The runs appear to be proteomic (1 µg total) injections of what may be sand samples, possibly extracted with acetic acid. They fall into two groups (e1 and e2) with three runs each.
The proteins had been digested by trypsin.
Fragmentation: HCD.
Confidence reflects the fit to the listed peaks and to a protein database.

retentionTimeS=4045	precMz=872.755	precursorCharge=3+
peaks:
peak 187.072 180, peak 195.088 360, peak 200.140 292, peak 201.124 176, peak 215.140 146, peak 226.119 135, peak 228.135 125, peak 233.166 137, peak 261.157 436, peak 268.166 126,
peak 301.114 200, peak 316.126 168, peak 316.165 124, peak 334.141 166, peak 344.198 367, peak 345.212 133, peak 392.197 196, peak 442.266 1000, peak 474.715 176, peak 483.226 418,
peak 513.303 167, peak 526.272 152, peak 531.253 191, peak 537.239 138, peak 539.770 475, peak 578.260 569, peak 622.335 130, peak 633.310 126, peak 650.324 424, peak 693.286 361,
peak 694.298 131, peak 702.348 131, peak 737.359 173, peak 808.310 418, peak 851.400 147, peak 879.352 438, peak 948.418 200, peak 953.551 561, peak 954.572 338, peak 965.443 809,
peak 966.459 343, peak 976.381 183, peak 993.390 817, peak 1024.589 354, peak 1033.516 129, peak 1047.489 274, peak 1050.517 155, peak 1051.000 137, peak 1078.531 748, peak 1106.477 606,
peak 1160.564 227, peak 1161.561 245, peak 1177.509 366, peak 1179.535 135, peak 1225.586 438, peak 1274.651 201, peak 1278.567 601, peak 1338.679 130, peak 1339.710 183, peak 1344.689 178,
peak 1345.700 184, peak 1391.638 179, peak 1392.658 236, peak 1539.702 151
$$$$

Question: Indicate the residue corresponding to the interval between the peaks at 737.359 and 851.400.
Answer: The interval measures 114.041 and matches asparagine (N), residue mass 114.043.

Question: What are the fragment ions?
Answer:
261.157 → y(2)
392.197 → y(3)
578.260 → y(5)
693.286 → y(6)
808.310 → y(7)
879.352 → y(8)
993.390 → y(9)
1106.477 → y(10)
1177.509 → y(11)
1278.567 → y(12)
1391.638 → y(13)
195.088 → b(2)
537.239 → b(5)
650.324 → b(6)
737.359 → b(7)
851.400 → b(8)
965.443 → b(9)
483.226 → b(9)++
1078.531 → b(10)
539.770 → b(10)++
1225.586 → b(11)
1338.679 → b(12)
976.381 → y(9)-NH3
633.310 → b(6)-NH3
948.418 → b(9)-NH3
474.715 → b(9)-NH3++
531.253 → b(10)-NH3++
187.072 → internal AD
200.140 → internal NI-CO
201.124 → internal IS
215.140 → internal LT
228.135 → internal NI
301.114 → internal NAD
316.126 → internal SNN

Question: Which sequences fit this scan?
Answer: GHLDNISNNLFLTAINADN(+0.98)GEMNK
How sure: almost certain, 99%

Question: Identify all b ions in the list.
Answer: b2, b5, b6, b7, b8, b9, b10, b11 and b12.

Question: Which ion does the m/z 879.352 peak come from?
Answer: It is y(8) at m/z 879.352: the last 8 residues (ADNGEMNK), charge 1+.

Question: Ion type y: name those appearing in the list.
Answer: y2, y3, y5, y6, y7, y8, y9, y10, y11, y12 and y13.